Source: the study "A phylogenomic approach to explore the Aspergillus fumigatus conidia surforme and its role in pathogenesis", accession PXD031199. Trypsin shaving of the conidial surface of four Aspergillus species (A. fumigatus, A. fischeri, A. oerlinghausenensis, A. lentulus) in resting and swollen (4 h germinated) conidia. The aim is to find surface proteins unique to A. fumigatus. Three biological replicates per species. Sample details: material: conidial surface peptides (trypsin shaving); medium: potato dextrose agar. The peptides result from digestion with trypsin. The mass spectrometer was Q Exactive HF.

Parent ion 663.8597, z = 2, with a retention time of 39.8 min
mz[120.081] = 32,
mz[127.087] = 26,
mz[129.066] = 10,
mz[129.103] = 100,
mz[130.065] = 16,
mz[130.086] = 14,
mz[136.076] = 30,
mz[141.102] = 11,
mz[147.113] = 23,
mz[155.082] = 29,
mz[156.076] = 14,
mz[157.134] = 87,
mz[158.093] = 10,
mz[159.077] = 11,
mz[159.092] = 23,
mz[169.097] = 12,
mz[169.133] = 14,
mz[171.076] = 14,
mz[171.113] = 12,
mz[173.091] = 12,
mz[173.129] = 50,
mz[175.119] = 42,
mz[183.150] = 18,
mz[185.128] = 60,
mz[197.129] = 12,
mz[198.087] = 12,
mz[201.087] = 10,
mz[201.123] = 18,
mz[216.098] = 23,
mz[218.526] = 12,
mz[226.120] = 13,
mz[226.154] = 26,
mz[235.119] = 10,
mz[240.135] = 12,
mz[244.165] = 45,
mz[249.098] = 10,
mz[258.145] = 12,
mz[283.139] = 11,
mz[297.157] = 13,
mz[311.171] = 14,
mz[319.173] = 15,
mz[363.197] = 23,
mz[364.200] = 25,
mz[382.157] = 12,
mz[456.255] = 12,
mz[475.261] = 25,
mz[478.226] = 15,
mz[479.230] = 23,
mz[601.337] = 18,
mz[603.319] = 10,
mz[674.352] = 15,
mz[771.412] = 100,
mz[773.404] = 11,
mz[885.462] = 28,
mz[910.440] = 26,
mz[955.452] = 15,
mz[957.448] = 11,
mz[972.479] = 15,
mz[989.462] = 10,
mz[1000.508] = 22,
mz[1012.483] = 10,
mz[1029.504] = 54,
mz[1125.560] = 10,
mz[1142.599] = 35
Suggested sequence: AILGSNPAQGVSGR (0.99)
Theoretical neutral mass: 1325.7052 Da | Mass error: -0.2 ppm | Bond coverage: 10 of 13 | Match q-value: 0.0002 | Protein match: Oxysterol binding protein (Osh1), putative (AFUA_7G02480, Q4WAU0) | Precursor neutral mass: 1325.705 Da | Residues the ladder does not order: A1-I2, G10-V11, S12-G13
Peak labels: {"771.412": "y8", "157.134": "a2", "185.128": "b2", "1029.504": "y11", "175.119": "y1", "1142.599": "y12", "885.462": "y9", "475.261": "y5", "955.452": "y10-NH3", "674.352": "y7", "478.226": "y10-NH3++", "972.479": "y10", "319.173": "y3", "297.157": "int. PAQ", "258.145": "int. LGS", "240.135": "int. LGS-H2O", "283.139": "int. NPA", "158.093": "y1-NH3", "1012.483": "y11-NH3", "603.319": "y6", "1125.560": "y12-NH3"}